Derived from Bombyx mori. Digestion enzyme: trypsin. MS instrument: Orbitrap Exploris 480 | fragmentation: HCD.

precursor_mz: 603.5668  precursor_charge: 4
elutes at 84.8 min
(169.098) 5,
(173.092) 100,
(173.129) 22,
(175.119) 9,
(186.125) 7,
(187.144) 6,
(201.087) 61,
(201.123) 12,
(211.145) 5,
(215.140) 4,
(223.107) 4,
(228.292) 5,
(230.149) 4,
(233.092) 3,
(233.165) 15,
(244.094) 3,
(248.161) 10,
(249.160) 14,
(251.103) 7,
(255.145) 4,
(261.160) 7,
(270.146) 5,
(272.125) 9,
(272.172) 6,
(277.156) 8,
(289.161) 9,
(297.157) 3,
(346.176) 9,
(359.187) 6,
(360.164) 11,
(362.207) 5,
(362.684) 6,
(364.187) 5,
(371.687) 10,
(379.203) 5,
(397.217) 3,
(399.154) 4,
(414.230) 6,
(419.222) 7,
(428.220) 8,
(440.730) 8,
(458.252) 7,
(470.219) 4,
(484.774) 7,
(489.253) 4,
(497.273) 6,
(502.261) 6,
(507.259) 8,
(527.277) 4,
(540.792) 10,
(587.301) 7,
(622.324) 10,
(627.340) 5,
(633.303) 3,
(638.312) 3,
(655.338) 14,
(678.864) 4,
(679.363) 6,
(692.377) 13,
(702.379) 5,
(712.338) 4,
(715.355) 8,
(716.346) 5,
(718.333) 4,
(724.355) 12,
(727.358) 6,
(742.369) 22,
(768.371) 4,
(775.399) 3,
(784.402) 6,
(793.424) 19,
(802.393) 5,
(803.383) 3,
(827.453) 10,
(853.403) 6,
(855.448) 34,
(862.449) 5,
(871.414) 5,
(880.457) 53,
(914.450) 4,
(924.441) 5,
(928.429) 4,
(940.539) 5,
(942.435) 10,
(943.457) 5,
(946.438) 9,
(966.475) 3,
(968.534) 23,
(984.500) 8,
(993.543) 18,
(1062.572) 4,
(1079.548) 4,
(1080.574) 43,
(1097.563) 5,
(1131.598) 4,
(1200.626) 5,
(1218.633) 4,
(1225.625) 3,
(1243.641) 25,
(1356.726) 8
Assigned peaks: 248.161 (y2 +TK); 379.203 (y3 +M); 507.259 (y4 +Q); 692.377 (y5 +K(+57.02)); 793.424 (y6 +T); 397.217 (y6(2+)); 880.457 (y7 +S); 440.730 (y7(2+)); 993.543 (y8 +L); 497.273 (y8(2+)); 1080.574 (y9 +S); 540.792 (y9(2+)); 1243.641 (y10 +Y); 622.324 (y10(2+)); 1356.726 (y11 +L); 678.864 (y11(2+)); 201.087 (b2 +AE); 272.125 (b3 +A); 727.358 (b7); 364.187 (b7(2+)); 230.149 (y2-H2O); 489.253 (y4-H2O); 862.449 (y7-H2O); 1062.572 (y9-H2O); 1225.625 (y10-H2O); 1097.563 (y19-NH3(2+)); 638.312 (b6-H2O); 924.441 (b9-H2O); 173.092 (a2); 169.098 (internal PA); 173.129 (internal SI-CO); 201.123 (internal SI); 223.107 (internal YS-CO); 233.092 (internal YS-H2O); 249.160 (internal LY-CO); 251.103 (internal YS); 277.156 (internal LY); 297.157 (internal PAQ); 359.187 (internal AMR); 502.261 (internal STK(+57.02)Q); 679.363 (y11(2+)+i)
Likeliest peptide: AEAMRPAQSILYSLSTK(+57.02)QMTK (very likely)
Calculated mass: 2410.2349 Da
Error: +1.3 ppm
Backbone bonds with an ion: 13 of 20
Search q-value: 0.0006
Organism: Bombyx mori
Measured neutral mass: 2410.238 Da
Residues whose order the peaks leave open: A1-E2, M4-A7, Q8-I10, T20-K21